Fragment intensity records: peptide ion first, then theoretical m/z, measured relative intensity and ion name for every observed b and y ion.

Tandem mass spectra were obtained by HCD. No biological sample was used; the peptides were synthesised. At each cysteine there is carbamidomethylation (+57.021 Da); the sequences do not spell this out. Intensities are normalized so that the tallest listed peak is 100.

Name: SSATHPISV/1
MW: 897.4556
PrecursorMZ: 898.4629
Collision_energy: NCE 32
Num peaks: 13
175.071 2 b2
205.118 5 y2
246.108 2 b3
318.202 2 y3
347.156 8 b4
415.255 37 y4
484.215 100 b5
552.314 13 y5
581.268 17 b6
653.362 4 y6
694.352 27 b7
724.399 3 y7
781.384 10 b8

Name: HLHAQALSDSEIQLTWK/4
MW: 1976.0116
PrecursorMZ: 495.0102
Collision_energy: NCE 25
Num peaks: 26
147.113 9 y1
251.150 1 b2
329.675 13 b6²⁺
333.192 11 y2
338.195 6 y5²⁺
386.217 13 b7²⁺
394.737 16 y6²⁺
397.191 2 b11³⁺
429.733 8 b8²⁺
434.240 28 y3
459.246 2 b4
459.258 2 y7²⁺
487.246 42 b9²⁺
530.762 43 b10²⁺
547.324 48 y4
595.283 100 b11²⁺
651.826 7 b12²⁺
658.342 35 b6
660.346 6 y11²⁺
675.382 73 y5
715.855 7 b13²⁺
771.426 18 b7
788.466 26 y6
858.458 2 b8
973.485 6 b9
1189.560 7 b11

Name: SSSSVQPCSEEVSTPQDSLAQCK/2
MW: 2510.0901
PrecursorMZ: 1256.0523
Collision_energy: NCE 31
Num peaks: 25
175.071 5 b2
262.103 3 b3
307.143 12 y2
349.135 5 b4
435.202 9 y3
448.204 16 b5
506.239 22 y4
576.262 13 b6
619.323 6 y5
706.355 19 y6
821.382 8 y7
968.425 31 y17²⁺
1032.454 8 y18²⁺
1046.494 100 y9
1049.420 3 b10
1147.541 21 y10
1178.463 4 b11
1234.573 50 y11
1277.531 6 b12
1333.642 17 y12
1462.684 12 y13
1465.611 3 b14
1591.727 6 y14
1678.759 10 y15
1935.842 35 y17

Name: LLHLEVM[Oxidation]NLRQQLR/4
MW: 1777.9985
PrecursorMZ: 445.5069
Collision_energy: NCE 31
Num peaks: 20
175.119 15 y1
227.175 4 b2
288.203 2 y2
303.684 5 b5²⁺
350.714 17 y5²⁺
364.234 35 b3
407.256 27 y6²⁺
416.262 5 y3
426.736 1 b7²⁺
464.278 100 y7²⁺
477.318 8 b4
518.284 31 y12³⁺
537.795 41 y8²⁺
544.320 9 y4
555.979 15 y13³⁺
587.330 14 y9²⁺
606.361 33 b5
651.851 15 y10²⁺
705.429 16 b6
708.393 41 y11²⁺

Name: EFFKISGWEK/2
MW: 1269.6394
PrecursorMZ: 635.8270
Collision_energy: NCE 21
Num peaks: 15
147.113 52 y1
277.118 58 b2
424.187 25 b3
424.237 8 y7²⁺
497.771 87 y8²⁺
519.256 22 y4
552.282 20 b4
571.306 66 y9²⁺
606.288 94 y5
665.366 34 b5
719.372 100 y6
752.398 15 b6
847.467 60 y7
994.536 58 y8
1124.541 32 b9

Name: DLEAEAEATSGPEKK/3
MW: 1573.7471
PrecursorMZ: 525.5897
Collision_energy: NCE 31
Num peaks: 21
147.113 32 y1
229.118 62 b2
251.155 4 y4²⁺
275.208 15 y2
358.161 12 b3
373.706 5 y7²⁺
409.224 12 y8²⁺
429.198 4 b4
473.746 6 y9²⁺
501.303 3 y4
509.264 39 y10²⁺
558.325 14 y5
573.786 33 y11²⁺
609.304 82 y12²⁺
645.357 21 y6
673.825 100 y13²⁺
746.404 23 y7
817.441 32 y8
946.484 13 y9
1017.521 15 y10
1146.564 4 y11

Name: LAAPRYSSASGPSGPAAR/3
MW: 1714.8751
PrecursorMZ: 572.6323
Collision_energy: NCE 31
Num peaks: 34
175.119 15 y1
185.128 53 b2
207.627 5 y4²⁺
236.137 1 y5²⁺
246.156 2 y2
256.166 10 b3
317.193 4 y3
328.180 91 y7²⁺
356.690 19 y8²⁺
400.206 5 y9²⁺
414.246 45 y4
423.727 2 b8²⁺
471.267 63 y5
502.762 2 b10²⁺
509.319 1 b5
531.272 2 b11²⁺
558.299 87 y6
655.352 93 y7
682.339 3 y14²⁺
700.352 2 b15²⁺
712.374 45 y8
730.866 67 y15²⁺
759.415 5 b7
766.384 100 y16²⁺
799.406 32 y9
801.903 67 y17²⁺
846.447 17 b8
870.443 2 y10
917.484 32 b9
957.475 2 y11
1004.516 30 b10
1044.507 3 y12
1061.537 50 b11
1302.644 2 b14